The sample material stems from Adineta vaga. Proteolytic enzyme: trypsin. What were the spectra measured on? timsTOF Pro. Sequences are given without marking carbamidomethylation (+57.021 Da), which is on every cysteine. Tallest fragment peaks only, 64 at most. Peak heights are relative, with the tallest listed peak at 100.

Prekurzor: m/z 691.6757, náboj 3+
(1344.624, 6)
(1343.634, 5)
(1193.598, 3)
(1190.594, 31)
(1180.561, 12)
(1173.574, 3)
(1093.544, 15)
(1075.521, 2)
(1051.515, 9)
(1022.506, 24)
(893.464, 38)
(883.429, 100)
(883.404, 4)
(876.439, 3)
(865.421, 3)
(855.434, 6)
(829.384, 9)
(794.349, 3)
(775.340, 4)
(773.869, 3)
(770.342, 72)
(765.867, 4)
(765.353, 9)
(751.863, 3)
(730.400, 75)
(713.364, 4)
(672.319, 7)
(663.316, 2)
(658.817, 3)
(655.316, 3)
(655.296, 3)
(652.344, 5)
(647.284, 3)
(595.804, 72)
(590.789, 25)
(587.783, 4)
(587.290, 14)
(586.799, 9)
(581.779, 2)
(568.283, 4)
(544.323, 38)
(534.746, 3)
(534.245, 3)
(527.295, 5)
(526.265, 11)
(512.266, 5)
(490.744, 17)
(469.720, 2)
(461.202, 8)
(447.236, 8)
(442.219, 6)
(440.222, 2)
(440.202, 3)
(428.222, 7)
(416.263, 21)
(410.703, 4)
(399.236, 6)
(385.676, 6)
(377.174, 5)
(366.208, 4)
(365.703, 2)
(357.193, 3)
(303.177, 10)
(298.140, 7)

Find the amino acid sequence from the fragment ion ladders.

The precursor appears at m/z 691.6757 with charge 3+; its neutral mass is 2072.005 Da.

y series read C-terminus first; origin at water plus a proton (19.018):
y2 303.177: +284.159 = a gap (could be Q + R, in either order)
y3 416.263: +113.086 = L/I
y4 544.323: +128.060 = Q
y5 730.400: +186.077 = W
y6 893.464: +163.064 = Y
y7 1022.506: +129.042 = E
y8 1093.544: +71.038 = A
y9 1190.594: +97.050 = P
Mass difference, last y ion to MH+: 882.42 = an open gap

Starting from a proton (1.007), the b series reads from the N-terminus:
b? 440.222: +439.215 = an open gap
b? 568.283: +128.061 = Q
b? 655.316: +87.033 = S
b? 770.342: +115.026 = D
b? 883.429: +113.087 = L/I
b? 1051.515: +168.086 = a gap (could be A + P, in either order)
b? 1180.561: +129.046 = E
b? 1343.634: +163.073 = Y

Reading, N- to C-terminus: [439.215]QSDLPAEYWQL[284.159] (unresolved stretches are given as masses). Any L could be I.

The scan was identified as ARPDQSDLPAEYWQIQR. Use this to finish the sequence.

- ARPD: calculated 439.218, observed 439.215
- QR: calculated 284.160, observed 284.159
Its calculated mass is 2072.008 Da, and the precursor gives 2072.005.

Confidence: 0.99
Interpreted peaks: 298.140 = internal-PAE, 303.177 = y2, 357.193 = y5-NH3^2, 365.703 = y5^2, 385.676 = b7^2, 399.236 = y3-NH3, 416.263 = y3, 440.222 = b4, 442.219 = b8^2, 447.236 = y6^2, 461.202 = internal-PAEY, 490.744 = b9^2, 526.265 = b10^2, 527.295 = y4-NH3, 544.323 = y4, 568.283 = b5, 581.779 = b11-H2O^2, 586.799 = y9-H2O^2, 587.290 = y9-NH3^2, 590.789 = b11^2, 595.804 = y9^2, 647.284 = internal-PAEYW, 652.344 = y10^2, 655.316 = b6, 663.316 = b12-H2O^2, 672.319 = b12^2, 730.400 = y5, 765.353 = b13^2, 770.342 = b7, 775.340 = internal-PAEYWQ, 829.384 = b14^2, 855.434 = a8, 865.421 = b8-H2O, 876.439 = y6-NH3, 883.429 = b8, 893.464 = y6, 1022.506 = y7, 1051.515 = b10, 1075.521 = y8-H2O, 1093.544 = y8, 1173.574 = y9-NH3, 1180.561 = b11, 1190.594 = y9, 1343.634 = b12